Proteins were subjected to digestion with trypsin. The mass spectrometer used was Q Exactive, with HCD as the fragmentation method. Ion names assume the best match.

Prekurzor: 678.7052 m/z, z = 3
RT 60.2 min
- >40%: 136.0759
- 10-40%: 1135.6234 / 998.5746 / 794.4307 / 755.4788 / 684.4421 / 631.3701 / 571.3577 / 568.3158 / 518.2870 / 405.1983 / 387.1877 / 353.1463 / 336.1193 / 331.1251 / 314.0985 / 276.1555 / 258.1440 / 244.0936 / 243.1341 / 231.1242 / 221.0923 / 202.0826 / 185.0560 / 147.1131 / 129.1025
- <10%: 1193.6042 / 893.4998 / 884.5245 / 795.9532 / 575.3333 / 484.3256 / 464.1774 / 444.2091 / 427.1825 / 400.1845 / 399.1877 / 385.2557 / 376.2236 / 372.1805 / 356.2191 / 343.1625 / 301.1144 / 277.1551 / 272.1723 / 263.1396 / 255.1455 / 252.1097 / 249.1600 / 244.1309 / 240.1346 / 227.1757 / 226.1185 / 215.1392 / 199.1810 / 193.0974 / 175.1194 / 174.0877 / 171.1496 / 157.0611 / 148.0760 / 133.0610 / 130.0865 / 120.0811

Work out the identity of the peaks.
174.0877,a2
175.1194,y1
185.0560,b2-17
202.0826,b2
255.1455,y2-17
272.1723,y2
314.0985,b3-17
331.1251,b3
356.2191,internal ELL
385.2557,y3
427.1825,b4-17
444.2091,b4
484.3256,y4
568.3158,y10^2
571.3577,y5
684.4421,y6
755.4788,y7
795.9532,y14^2
884.5245,y8
1135.6234,y10

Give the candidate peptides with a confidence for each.
SNELLVDKHNEALSVLPR
P(correct): 99%
Close rivals: none close

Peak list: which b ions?
b2, b3 and b4.